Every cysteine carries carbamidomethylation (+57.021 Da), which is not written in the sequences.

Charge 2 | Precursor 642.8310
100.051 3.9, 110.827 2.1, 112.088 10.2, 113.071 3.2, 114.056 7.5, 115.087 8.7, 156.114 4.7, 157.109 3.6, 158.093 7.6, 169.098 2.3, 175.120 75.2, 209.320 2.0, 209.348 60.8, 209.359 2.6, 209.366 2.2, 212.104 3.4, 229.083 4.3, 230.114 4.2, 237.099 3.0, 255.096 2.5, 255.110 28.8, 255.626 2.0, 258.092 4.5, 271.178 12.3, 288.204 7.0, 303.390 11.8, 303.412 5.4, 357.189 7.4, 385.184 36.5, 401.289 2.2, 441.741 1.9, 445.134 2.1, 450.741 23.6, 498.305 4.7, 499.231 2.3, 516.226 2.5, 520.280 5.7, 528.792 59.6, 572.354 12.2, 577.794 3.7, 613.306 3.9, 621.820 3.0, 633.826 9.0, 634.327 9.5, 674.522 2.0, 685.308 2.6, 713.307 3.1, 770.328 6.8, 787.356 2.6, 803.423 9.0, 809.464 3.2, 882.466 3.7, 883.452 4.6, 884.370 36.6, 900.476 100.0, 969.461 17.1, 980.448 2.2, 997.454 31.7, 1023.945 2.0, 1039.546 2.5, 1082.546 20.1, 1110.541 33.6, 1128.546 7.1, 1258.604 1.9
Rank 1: [Acetyl]-ADRPCAGNILR (99%)
Calculated mass: 1283.6405 Da | Precursor error: +5.4 ppm | Share of listed intensity explained: 75% | Backbone bonds with an ion: 9 of 10 | Protein match: GH02075p (Tspo, Q9VPR1) | Location: 2-12 | Taxon: Drosophila melanogaster | Measured neutral mass: 1283.647 Da
Peak annotations: 112.088: Imm-R-NH3, 114.056: b1, 157.109: y1-H2O, 158.093: y1-NH3, 175.120: y1, 229.083: b2, 258.092: PC internal, 271.178: y2-NH3, 288.204: y2, 357.189: a3, 385.184: b3, 401.289: y3, 450.741: y8²⁺, 498.305: y4-NH3, 499.231: b9²⁺, 520.280: y9-NH3²⁺, 528.792: y9²⁺, 572.354: y5, 577.794: y10-NH3²⁺, 633.826: prec-H2O²⁺, 634.327: prec-H2O²⁺ 13C, 685.308: a6, 713.307: b6, 770.328: b7, 803.423: y7, 883.452: y8-NH3, 884.370: b8, 900.476: y8, 969.461: a9, 997.454: b9, 1039.546: y9-NH3, 1082.546: a10, 1110.541: b10

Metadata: The sample was sourced from Drosophila melanogaster. Enzyme used for proteolysis: trypsin. The technique used to fragment the peptides was HCD.